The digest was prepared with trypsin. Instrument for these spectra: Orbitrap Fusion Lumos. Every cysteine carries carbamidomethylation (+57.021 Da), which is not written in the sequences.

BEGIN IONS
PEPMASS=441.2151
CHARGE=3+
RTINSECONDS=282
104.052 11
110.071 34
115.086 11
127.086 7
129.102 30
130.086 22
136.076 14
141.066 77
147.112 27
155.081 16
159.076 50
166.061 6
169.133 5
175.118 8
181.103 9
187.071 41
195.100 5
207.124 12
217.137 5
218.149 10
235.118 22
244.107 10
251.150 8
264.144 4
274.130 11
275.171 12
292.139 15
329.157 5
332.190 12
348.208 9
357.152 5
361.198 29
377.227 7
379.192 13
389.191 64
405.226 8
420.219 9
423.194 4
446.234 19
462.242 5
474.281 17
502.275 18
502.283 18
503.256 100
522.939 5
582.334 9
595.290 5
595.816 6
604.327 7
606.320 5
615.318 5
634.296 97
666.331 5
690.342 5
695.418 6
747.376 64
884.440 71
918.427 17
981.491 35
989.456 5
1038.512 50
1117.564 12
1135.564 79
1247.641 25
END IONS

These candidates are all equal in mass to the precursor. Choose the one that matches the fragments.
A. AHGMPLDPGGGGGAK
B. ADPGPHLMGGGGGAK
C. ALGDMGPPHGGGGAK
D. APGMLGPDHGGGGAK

B, sequence ADPGPHLMGGGGGAK. A count of matched b and y ions gives 6 for A, 13 for B, 5 for C and 6 for D.

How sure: 99%
Matched peaks:
104.052	imm M
110.071	imm H
127.086	PG-CO internal
129.102	y1-H2O
130.086	y1-NH3
147.112	y1
155.081	PG internal
159.076	a2
187.071	b2
207.124	PH-CO internal
218.149	y2
235.118	PH internal
251.150	HL internal
275.171	y3
292.139	GPH internal
332.190	y4
379.192	y13(3+)
389.191	PGPH internal
405.226	GPHL internal
446.234	y6
502.275	PGPHL internal
503.256	y7
634.296	y8
747.376	y9
884.440	y10
981.491	y11
1038.512	y12
1135.564	y13